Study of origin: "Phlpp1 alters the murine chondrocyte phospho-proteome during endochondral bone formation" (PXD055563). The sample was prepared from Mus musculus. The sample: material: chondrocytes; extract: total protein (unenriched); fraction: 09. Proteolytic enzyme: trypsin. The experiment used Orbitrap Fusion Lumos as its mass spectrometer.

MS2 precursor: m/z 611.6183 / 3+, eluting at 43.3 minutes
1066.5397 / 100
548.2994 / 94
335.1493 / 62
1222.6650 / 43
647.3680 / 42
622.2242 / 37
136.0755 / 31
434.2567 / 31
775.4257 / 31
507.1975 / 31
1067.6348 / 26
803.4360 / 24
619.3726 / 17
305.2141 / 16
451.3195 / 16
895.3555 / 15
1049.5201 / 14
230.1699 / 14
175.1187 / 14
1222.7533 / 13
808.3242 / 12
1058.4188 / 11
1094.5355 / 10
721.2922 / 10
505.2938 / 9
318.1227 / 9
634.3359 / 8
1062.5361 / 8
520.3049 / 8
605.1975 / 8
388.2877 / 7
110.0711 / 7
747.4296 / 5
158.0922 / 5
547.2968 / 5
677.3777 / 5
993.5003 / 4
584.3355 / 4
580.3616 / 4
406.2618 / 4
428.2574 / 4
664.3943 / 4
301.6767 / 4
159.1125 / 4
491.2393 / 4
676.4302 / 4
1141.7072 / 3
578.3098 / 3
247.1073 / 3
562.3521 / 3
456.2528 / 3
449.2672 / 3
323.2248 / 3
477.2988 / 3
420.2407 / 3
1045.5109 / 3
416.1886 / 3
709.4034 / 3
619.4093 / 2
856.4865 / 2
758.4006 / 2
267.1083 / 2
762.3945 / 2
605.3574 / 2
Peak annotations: immonium Y (136.0755) | y1-NH3 (158.0922) | y1 (175.1187) | cleaved tag (305.2141) | y2-NH3 (318.1227) | y2 (335.1493) | a1 (406.2618) | b1 (434.2567) | y4 (507.1975) | a2 (520.3049) | b2 (548.2994) | y5-NH3 (605.1975) | a3 (619.3726) | y5 (622.2242) | b3 (647.3680) | y6 (721.2922) | a4 (747.4296) | b4-NH3 (758.4006) | b4 (775.4257) | y7 (808.3242) | y8 (895.3555) | y9 (1058.4188) | b7-H2O (1094.5355)
Proposed sequence: (tmtpro)-ENVQYSSVN(deam)GDC(cam)R, probability 0.99
Chemical formula: C68[13C]7H118N20[15N]2O29S; Calculated monoisotopic mass: 1831.8331 Da; Precursor mass error: -0.0 ppm; Matched intensity: 57%; Cleavages seen: 11 of 12; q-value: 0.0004; From protein: Tumor-associated glycoprotein E4 (Pvr, Q60977); Position in protein: 394-406; Precursor neutral mass: 1831.833 Da; Residues whose order the peaks leave open: G10-D11